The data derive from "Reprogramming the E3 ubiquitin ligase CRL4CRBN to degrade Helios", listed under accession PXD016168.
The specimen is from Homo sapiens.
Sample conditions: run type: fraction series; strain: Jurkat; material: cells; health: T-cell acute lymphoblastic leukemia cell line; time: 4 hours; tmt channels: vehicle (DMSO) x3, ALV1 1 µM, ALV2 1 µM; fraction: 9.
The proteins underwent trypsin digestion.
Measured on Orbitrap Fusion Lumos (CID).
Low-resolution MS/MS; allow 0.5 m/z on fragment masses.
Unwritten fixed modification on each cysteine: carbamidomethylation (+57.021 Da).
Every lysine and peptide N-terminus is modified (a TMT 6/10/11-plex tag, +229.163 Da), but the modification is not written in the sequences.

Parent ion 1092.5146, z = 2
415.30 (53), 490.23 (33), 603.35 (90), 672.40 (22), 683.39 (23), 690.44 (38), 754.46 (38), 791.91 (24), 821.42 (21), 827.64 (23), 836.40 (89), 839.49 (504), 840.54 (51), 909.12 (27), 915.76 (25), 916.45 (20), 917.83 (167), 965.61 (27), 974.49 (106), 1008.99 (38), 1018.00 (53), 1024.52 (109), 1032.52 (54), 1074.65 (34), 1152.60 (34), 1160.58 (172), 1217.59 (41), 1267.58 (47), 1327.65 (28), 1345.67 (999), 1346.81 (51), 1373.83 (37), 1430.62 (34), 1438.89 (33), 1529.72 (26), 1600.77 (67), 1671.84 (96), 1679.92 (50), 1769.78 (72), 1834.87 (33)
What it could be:
#1 GQPGNAYDGAGQPSAAYLSM [0.99]
Modifications: only the fixed ones
Formula: C91[13C]4H143N24[15N]O32S
Cleavages seen: 12 of 19
Protein match: RNA-binding protein 14 (RBM14, Q96PK6)
Residues: 542-561
Specificity: one end was not made by the enzyme
Order not fixed by the main ion series: G1-Q2, P3-N5, G9-A10, P13-S14, L18-M20
Peaks accounted for: 839.49 [y8] | 1024.52 [y10] | 1152.60 [y12] | 1267.58 [y13] | 1430.62 [y14] | 1769.78 [y18] | 415.30 [b2] | 683.39 [b5] | 754.46 [b6] | 1032.52 [b8] | 1160.58 [b10] | 1217.59 [b11] | 1345.67 [b12] | 1529.72 [b14] | 1600.77 [b15] | 1671.84 [b16] | 1834.87 [b17] | 821.42 [y8-H2O] | 1327.65 [b12-H2O] | 840.54 [y8 M+1] | 1346.81 [b12 M+1]